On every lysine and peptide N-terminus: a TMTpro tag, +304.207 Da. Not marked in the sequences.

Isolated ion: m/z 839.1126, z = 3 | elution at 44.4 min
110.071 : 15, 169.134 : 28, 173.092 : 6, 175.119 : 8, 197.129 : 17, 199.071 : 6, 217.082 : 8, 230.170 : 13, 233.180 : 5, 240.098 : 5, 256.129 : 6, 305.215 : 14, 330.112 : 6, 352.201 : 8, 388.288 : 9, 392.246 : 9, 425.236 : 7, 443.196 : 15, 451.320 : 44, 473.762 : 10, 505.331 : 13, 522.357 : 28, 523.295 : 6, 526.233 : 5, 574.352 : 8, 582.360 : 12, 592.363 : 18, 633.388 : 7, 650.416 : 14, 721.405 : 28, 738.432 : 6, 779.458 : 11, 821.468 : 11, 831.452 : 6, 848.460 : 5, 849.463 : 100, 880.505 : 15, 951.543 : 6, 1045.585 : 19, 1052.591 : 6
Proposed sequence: SLSEQPVMDTATATEQAK [0.99]
Calculated mass: 2514.3133 Da | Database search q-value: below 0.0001 | Protein: Negative elongation factor E (NELFE, P18615) | Protein positions: 49-66 | Organism: Homo sapiens | Measured neutral mass: 2514.316 Da | Residues whose order the peaks leave open: P6-V7, M8-A11
Assigned peaks: 849.463 b(5), 451.320 y(1), 522.357 y(2), 721.405 b(4), 169.134 internal PV-CO, 1045.585 b(7), 592.363 b(3), 197.129 internal PV, 443.196 internal PVMD, 880.505 y(5), 650.416 y(3), 305.215 tag ion, 505.331 b(2), 779.458 y(4), 821.468 a(5), 392.246 b(1), 217.082 internal SE, 574.352 b(3)-H2O, 633.388 y(3)-NH3, 173.092 internal TA, 951.543 y(6), 1052.591 y(7), 199.071 internal SE-H2O, 831.452 b(5)-H2O

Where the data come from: Sample from Homo sapiens. The digestion used trypsin. Acquisition details: instrument Orbitrap Exploris 480, fragmentation HCD.